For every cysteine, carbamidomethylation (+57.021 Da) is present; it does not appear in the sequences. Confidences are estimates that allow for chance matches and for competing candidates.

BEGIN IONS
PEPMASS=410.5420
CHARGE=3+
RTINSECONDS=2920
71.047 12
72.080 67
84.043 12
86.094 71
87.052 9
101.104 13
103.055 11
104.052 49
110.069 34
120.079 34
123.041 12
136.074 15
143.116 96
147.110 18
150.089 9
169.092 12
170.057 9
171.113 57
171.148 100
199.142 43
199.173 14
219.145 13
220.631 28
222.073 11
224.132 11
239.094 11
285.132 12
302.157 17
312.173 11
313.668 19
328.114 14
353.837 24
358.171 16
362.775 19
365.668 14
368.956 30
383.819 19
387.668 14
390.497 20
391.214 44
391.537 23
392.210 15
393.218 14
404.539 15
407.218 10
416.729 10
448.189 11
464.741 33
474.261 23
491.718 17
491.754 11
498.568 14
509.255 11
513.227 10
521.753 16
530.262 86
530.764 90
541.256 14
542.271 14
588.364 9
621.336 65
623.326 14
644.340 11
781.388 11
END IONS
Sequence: GLMFHGFHGVK
Certainty: 0.65
Lower-ranked matches: other 0.35
What each peak is:
- 72.080: immonium V
- 86.094: immonium L/I
- 104.052: immonium M
- 110.069: immonium H
- 120.079: immonium F
- 143.116: a2
- 147.110: y1
- 171.113: b2
- 220.631: y4++
- 285.132: int. FH
- 302.157: b3
- 391.214: y7++
- 391.537: y10+++
- 404.539: precursor-H2O+++
- 464.741: y8++
- 521.753: y9-NH3++
- 530.262: y9++
- 530.764: y9++ isotope
- 542.271: b10++
- 644.340: y6

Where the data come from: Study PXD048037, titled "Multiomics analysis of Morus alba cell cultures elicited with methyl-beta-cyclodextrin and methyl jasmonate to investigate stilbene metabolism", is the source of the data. The sample was obtained from Morus alba. Conditions of this sample: material: suspension culture cells; extract: total protein, phenol extraction, tryptic digest. The protease used was trypsin. Note that the data were acquired on 6550 iFunnel Q-TOF LC/MS with CID fragmentation.